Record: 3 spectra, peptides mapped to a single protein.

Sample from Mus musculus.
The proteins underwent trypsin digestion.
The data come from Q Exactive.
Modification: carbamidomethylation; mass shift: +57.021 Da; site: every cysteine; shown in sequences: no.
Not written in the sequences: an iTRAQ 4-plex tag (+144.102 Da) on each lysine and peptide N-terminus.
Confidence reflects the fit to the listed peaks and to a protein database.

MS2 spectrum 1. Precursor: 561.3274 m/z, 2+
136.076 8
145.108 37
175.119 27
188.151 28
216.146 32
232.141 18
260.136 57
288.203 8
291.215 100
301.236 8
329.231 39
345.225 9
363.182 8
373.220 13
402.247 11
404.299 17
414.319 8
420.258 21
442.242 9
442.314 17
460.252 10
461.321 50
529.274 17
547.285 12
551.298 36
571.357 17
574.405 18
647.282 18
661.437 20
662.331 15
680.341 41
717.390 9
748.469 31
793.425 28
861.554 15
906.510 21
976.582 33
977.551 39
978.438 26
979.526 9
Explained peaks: 291.215 (y(1)), 420.258 (y(2)), 551.298 (y(3)), 680.341 (y(4)), 793.425 (y(5)), 906.510 (y(6)), 216.146 (b(1)), 329.231 (b(2)), 442.314 (b(3)), 571.357 (b(4)), 402.247 (y(2)-H2O), 662.331 (y(4)-H2O), 188.151 (a(1)), 301.236 (a(2)), 414.319 (a(3)), 145.108 (whole tag)
Suggested sequence: ALIEMEK
Confidence: 99%

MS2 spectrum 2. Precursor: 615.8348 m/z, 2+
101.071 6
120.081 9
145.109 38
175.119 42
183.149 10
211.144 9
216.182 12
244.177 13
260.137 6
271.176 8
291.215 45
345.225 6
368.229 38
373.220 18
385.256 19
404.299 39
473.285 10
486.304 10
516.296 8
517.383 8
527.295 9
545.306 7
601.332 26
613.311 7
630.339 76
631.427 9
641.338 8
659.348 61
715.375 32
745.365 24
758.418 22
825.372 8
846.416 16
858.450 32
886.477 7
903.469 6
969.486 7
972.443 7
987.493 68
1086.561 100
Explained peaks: 175.119 (y(1)), 385.256 (y(3)), 516.296 (y(4)), 630.339 (y(5)), 745.365 (y(6)), 858.450 (y(7)), 987.493 (y(8)), 244.177 (b(1)), 373.220 (b(2)), 486.304 (b(3)), 601.332 (b(4)), 715.375 (b(5)), 846.416 (b(6)), 271.176 (y(2)-NH3), 368.229 (y(3)-NH3), 613.311 (y(5)-NH3), 969.486 (y(8)-H2O), 216.182 (a(1)), 345.225 (a(2)), 183.149 (int PL-CO), 211.144 (int PL), 145.109 (whole tag)
Suggested sequence: VELDNMPLR
Confidence: 99%

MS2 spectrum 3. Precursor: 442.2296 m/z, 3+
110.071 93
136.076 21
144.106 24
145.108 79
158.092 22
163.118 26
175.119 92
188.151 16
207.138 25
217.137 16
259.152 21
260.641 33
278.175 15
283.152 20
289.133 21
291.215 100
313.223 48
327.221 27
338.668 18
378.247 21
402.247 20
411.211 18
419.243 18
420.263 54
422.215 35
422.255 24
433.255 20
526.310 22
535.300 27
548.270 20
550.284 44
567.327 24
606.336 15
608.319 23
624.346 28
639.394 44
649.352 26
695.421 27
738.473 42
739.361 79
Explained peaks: 175.119 (y(1)), 419.243 (y(3)), 550.284 (y(4)), 649.352 (y(5)), 411.211 (b(2)), 548.270 (b(3)), 338.668 (b(4)++), 158.092 (y(1)-NH3), 289.133 (y(2)-NH3), 110.071 (immonium H), 145.108 (whole tag)
Suggested sequence: HEHQVMLMR
Confidence: 99%

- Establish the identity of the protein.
  Non-POU domain-containing octamer-binding protein (Nono, Q99K48).

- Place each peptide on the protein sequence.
  VELDNMPLR (129-137), ALIEMEK (275-281), HEHQVMLMR (307-315).

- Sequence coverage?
  The sequence coverage is 25 of 473 residues, equal to 5%.